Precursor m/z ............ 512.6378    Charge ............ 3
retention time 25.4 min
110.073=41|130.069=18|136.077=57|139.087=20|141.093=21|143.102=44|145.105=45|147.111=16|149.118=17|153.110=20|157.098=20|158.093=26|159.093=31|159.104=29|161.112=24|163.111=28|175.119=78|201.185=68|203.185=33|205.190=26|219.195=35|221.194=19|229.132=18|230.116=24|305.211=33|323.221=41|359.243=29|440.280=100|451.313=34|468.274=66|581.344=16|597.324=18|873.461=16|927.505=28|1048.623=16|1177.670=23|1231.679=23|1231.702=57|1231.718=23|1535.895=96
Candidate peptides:
* [iTRAQ8plex]-YLNNLYK[iTRAQ8plex] | 85%
Mods: an iTRAQ 8-plex tag on the N-terminus and an iTRAQ 8-plex tag on K7
Molecular formula: C58[13C]14H114N16[15N]2O18
Monoisotopic mass: 1534.8969 Da
Precursor error: -3.5 ppm
Explained intensity: 28%
Fragment matches: 451.313 [y1]; 468.274 [b1]; 440.280 [a1]; 1535.895 [prec]; 136.077 [imm(Y)]; 305.211 [tag ion]

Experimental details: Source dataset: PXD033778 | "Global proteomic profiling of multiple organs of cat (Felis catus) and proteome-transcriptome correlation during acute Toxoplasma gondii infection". The sample derives from Felis catus. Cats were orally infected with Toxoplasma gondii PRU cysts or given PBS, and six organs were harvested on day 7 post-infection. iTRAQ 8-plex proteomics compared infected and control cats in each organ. The sample: time: 7 days post-infection. The protein sample was treated with trypsin for digestion. Mass spectrometer: TripleTOF 5600.